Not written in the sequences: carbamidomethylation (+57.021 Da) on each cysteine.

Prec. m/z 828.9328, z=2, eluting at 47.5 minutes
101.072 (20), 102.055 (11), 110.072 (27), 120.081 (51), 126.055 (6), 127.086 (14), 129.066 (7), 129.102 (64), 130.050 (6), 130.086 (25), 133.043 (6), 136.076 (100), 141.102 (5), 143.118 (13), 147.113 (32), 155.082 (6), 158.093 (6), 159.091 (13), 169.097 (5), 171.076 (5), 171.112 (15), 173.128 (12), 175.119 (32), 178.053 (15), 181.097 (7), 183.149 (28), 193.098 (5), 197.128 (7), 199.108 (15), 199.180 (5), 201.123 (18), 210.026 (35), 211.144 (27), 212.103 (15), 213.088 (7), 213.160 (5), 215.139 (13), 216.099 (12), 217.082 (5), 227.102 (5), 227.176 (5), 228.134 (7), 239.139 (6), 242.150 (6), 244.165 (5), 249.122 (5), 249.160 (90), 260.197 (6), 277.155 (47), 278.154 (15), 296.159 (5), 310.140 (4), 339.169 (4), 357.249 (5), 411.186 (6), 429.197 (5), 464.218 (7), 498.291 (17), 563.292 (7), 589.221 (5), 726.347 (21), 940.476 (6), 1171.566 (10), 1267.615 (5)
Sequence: YILPTETIYVGEMK [very strong]
Chemical formula: C77H121N15O23S
Calculated monoisotopic mass: 1655.8480 Da
Mass error: +1.8 ppm
Share of listed intensity explained: 44%
Observed mass: 1655.851 Da
Order not fixed by the main ion series: Y1-I2, P4-E6, T7-I8, G11-E12
Assignments:
immonium E	102.055
y1-H2O	129.102
y1-NH3	130.086
immonium Y	136.076
y1	147.113
a2	249.160
b2	277.155
y2	278.154
internal PTET	429.197
y4	464.218
y5	563.292
y6	726.347
y8	940.476
y11	1267.615

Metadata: The biological material was derived from Homo sapiens. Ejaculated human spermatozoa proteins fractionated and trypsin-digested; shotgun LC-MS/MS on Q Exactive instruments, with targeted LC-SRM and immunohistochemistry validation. Recorded for this sample: material: ejaculated spermatozoa. Peptides were generated by digestion with trypsin. Method used for fragmentation: HCD.